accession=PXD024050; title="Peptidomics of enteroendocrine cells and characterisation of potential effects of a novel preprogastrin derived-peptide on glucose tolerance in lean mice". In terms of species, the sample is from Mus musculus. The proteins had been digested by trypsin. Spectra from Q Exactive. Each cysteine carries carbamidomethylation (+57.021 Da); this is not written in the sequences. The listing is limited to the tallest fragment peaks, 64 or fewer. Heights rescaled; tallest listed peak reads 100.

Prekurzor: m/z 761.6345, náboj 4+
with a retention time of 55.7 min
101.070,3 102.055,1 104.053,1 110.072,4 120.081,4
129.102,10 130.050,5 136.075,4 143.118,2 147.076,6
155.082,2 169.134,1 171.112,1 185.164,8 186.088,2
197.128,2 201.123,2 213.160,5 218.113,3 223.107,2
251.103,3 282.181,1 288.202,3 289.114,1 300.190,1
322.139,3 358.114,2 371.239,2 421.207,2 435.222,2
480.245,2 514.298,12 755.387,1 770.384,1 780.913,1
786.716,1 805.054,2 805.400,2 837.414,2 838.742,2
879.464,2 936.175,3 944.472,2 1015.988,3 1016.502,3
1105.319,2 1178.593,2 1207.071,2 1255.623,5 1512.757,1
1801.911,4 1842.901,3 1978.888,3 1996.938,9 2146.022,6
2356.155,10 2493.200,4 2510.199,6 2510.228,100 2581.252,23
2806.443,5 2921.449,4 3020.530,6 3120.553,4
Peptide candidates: {"VLSYAPGPLDNDMQQLARETSKDPELR": 0.90}
Modified residues: none; Elemental formula: C130H211N37O45S; Share of listed intensity explained: 67%; Bonds covered: 11 of 26; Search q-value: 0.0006; Protein match: Sepiapterin reductase (Spr, Q64105); Protein's organism: Mus musculus; Neutral mass: 3042.509 Da; Residues whose order the peaks leave open: V1-L2, P8-L9, N11-D12, M13-D23, P24-E25, L26-R27
Fragment assignments: imm Q (101.070); imm E (102.055); imm M (104.053); imm Y (136.075); PG internal (155.082); a2 (185.164); LS internal (201.123); b2 (213.160); SY-CO internal (223.107); SY internal (251.103); b3-H2O (282.181); y2 (288.202); b3 (300.190); SYA internal (322.139); LSYA internal (435.222); PGPLD internal (480.245); y4 (514.298); y21³⁺ (805.054); y22³⁺ (837.414); y25³⁺ (944.472); y17²⁺ (1015.988); y20²⁺ (1178.593); y21²⁺ (1207.071); y22²⁺ (1255.623); y15 (1801.911); y18 (2146.022); y20 (2356.155); y22-NH3 (2493.200); y22 (2510.228); y23 (2581.252)